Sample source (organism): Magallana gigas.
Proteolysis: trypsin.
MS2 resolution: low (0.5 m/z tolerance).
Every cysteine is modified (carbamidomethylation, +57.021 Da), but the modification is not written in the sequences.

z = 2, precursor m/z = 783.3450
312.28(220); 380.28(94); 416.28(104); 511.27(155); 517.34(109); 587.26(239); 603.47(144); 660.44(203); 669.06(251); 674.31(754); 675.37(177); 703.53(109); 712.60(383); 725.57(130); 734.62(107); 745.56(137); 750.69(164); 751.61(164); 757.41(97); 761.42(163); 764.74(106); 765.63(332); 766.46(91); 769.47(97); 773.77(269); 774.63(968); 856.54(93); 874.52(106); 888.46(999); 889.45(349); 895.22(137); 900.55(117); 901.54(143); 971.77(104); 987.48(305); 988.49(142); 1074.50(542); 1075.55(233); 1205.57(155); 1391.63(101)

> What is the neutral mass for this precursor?
M = (m/z − 1.00728) × 2 = 1564.675 Da.

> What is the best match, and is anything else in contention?
AASMMSVTLSCDHR
Confidence in the match: 99%

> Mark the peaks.
312.28 (y(2) +HR), 587.26 (y(4) +CD), 674.31 (y(5) +S), 888.46 (y(7) +TL), 987.48 (y(8) +V), 1074.50 (y(9) +S), 1205.57 (y(10) +M), 603.47 (y(10)²⁺), 669.06 (y(11)²⁺ +M), 712.60 (y(12)²⁺ +S), 1391.63 (b(13)), 703.53 (y(12)-H2O²⁺), 761.42 (b(8)-H2O), 874.52 (b(9)-H2O), 774.63 (parent-H2O²⁺), 675.37 (y(5)+i), 889.45 (y(7)+i), 988.49 (y(8)+i), 1075.55 (y(9)+i)